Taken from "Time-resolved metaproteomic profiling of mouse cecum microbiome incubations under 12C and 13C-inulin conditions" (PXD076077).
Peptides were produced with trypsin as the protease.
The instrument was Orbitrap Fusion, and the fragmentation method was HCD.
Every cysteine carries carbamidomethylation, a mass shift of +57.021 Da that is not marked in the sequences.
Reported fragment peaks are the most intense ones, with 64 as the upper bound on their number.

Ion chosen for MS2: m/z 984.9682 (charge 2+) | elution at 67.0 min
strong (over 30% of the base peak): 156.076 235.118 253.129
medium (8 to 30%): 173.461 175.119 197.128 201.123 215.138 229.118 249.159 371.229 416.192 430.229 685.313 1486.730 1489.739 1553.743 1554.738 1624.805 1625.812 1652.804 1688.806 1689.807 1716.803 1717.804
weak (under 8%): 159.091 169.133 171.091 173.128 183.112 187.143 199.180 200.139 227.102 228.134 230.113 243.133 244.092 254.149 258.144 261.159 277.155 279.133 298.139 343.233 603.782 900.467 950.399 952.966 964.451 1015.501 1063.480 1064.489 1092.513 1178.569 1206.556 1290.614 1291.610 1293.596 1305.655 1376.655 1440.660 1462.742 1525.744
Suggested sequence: DRDIAM[Oxidation]VFQNYALYPH (secure, 99%)
Theoretical neutral mass: 1967.9200 Da
Intensity explained: 52%
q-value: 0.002
Precursor neutral mass: 1967.922 Da
Specificity: one end was not made by the enzyme
Order not shown by the fragments: D1-F8
Identified fragments: 156.076 y1 | 235.118 y2-H2O | 253.129 y2 | 416.192 y3 | 603.782 b10++ | 685.313 b11++ | 952.966 prec-CH4SO++ | 964.451 b8 | 1092.513 b9 | 1178.569 a10 | 1206.556 b10 | 1376.655 b12-CH4SO | 1440.660 b12 | 1489.739 b13-CH4SO | 1525.744 a13 | 1553.743 b13 | 1554.738 b13 isotope | 1652.804 b14-CH4SO | 1688.806 a14 | 1689.807 a14 isotope | 1716.803 b14 | 1717.804 b14 isotope